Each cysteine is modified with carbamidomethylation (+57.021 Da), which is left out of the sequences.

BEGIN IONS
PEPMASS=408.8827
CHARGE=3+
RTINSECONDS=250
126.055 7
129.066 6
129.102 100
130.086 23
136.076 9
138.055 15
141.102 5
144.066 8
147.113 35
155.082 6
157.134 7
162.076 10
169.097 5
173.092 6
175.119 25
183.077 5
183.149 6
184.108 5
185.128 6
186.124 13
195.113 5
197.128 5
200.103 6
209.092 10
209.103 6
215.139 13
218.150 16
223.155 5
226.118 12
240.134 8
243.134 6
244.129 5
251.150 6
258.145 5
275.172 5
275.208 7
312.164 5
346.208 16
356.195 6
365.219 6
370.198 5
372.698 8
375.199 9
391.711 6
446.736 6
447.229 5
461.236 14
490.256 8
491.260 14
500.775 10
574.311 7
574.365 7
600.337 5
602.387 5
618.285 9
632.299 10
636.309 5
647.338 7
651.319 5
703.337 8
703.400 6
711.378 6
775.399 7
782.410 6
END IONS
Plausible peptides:
1. AKS(+27.99)QAHIDAGAK (0.40)
2. (+27.99)-AKSQAHIDAGAK (0.35)
3. AK(+27.99)SQAHIDAGAK (0.15)
Observed mass: 1223.626 Da
Interpreted peaks, taking the likeliest candidate:
y1 +K	147.113
y2 +A	218.150
y3 +G	275.172
y4 +A	346.208
y5 +D	461.236
y7 +HI	711.378
y7²⁺	356.195
y8 +A	782.410
y8²⁺	391.711
b6	651.319
y1-H2O	129.102
y1-NH3	130.086
y3-NH3	258.145
y9-H2O²⁺	446.736
y9-NH3²⁺	447.229
int(AGA)	200.103

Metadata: Label-free metaproteomics of stool microbes from healthy volunteers and ulcerative colitis patients, run in parallel with 16S rRNA sequencing, to find proteins differing between the groups. A subset of samples was also enriched with a biotinylated fluorophosphonate probe to profile active serine hydrolases. Experimental condition: organism: human gut microbiota; material: fecal microbes (stool). enzyme=trypsin. Fragment spectra were generated by HCD and measured on Orbitrap Fusion.